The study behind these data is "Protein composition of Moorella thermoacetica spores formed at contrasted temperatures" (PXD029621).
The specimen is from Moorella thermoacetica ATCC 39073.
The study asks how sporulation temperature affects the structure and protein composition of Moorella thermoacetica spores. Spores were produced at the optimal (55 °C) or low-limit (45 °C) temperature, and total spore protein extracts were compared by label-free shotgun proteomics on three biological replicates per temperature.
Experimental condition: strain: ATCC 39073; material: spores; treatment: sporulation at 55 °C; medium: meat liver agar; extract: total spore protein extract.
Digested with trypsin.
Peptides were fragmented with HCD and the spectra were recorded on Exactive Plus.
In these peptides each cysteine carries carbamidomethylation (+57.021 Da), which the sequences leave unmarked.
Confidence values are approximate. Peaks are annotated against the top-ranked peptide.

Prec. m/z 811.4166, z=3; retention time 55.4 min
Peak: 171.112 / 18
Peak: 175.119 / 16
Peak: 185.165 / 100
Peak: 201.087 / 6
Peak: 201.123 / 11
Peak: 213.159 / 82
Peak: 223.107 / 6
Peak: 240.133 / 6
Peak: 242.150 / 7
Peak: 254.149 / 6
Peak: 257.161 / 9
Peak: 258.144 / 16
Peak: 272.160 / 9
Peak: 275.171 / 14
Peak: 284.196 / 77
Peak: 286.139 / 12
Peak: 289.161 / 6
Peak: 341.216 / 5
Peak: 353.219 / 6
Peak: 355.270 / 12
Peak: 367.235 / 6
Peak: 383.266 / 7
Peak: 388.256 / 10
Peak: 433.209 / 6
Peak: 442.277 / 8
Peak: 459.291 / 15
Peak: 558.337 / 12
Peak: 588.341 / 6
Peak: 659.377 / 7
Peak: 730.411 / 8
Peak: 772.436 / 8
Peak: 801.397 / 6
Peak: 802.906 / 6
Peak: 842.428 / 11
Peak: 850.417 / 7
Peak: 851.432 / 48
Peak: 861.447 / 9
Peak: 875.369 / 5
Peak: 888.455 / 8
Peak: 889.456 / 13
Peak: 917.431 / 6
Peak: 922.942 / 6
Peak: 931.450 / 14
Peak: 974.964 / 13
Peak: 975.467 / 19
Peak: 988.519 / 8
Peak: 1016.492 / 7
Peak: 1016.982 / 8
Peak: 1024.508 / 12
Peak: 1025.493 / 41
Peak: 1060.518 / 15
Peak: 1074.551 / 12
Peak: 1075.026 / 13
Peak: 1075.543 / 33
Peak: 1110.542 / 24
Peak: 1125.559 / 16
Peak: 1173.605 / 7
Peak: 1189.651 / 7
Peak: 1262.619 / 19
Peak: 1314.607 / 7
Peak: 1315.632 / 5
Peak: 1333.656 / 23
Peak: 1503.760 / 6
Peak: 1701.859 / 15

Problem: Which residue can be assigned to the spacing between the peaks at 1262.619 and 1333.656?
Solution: A difference of 71.037 is observed; it matches alanine (A), residue mass 71.037.

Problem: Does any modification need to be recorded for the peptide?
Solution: No modifications to list.

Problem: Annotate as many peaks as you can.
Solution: {"171.112": "internal VA", "185.165": "a2", "201.087": "internal AE", "201.123": "internal VT", "213.159": "b2", "242.150": "internal LQ", "254.149": "internal AVT-H2O", "257.161": "y2-H2O", "258.144": "y2-NH3", "272.160": "internal AVT", "275.171": "y2", "284.196": "b3", "355.270": "a4", "383.266": "b4", "388.256": "y3", "459.291": "y4", "659.377": "y6", "730.411": "y7", "802.906": "y15^2", "842.428": "y16-H2O^2", "851.432": "y16^2", "861.447": "y8", "931.450": "y17^2", "974.964": "y18^2", "975.467": "y18^2 M+1", "1016.492": "y19-H2O^2", "1016.982": "y19-NH3^2", "1024.508": "y9", "1025.493": "y19^2", "1075.026": "y20^2", "1110.542": "y21^2", "1125.559": "y10", "1262.619": "y11", "1333.656": "y12", "1503.760": "y14", "1701.859": "y16"}

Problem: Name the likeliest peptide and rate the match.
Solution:
1) IVAVTSCPTGIAHTYMAAEALQK (confidence 99%)
Likely co-fragmented peptide: GVEFISVNTDAQALR, 2+, precursor 810.42. Ions: y1 175.119, b3 286.139, b4 433.209, y5 558.337, y8 888.455, y10 1074.551